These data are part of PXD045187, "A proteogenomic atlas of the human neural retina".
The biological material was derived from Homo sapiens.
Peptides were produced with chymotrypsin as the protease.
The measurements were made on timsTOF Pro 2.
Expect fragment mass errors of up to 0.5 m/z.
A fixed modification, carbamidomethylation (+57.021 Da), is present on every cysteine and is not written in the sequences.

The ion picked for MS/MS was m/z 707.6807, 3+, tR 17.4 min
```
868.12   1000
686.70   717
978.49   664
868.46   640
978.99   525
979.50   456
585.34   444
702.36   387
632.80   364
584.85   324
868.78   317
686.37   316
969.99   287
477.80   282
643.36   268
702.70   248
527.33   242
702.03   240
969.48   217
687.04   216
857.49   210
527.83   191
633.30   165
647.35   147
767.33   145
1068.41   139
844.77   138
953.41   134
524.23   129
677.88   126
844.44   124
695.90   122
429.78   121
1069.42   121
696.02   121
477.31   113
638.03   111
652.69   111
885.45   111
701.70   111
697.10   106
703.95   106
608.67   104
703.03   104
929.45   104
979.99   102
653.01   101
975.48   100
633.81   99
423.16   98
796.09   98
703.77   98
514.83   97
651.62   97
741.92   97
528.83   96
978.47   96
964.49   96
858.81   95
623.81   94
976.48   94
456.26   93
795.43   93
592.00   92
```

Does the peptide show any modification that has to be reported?
Yes, it is modified: oxidation on M19.

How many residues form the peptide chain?
A total of 19 residues.

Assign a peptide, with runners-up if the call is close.
1) TAEKRVATPVDWKDGDSVM[Oxidation], 99%

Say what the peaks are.
524.23 = y5; 767.33 = y7; 953.41 = y8; 1068.41 = y9; 632.80 = y11++; 857.49 = b8; 477.80 = b9++; 527.33 = b10++; 677.88 = b12++; 741.92 = b13++; 885.45 = b16++; 978.49 = b18++; 702.03 = precursor-H2O+++

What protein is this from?
Peroxiredoxin-6 (PRDX6, P30041), residues 170 to 188.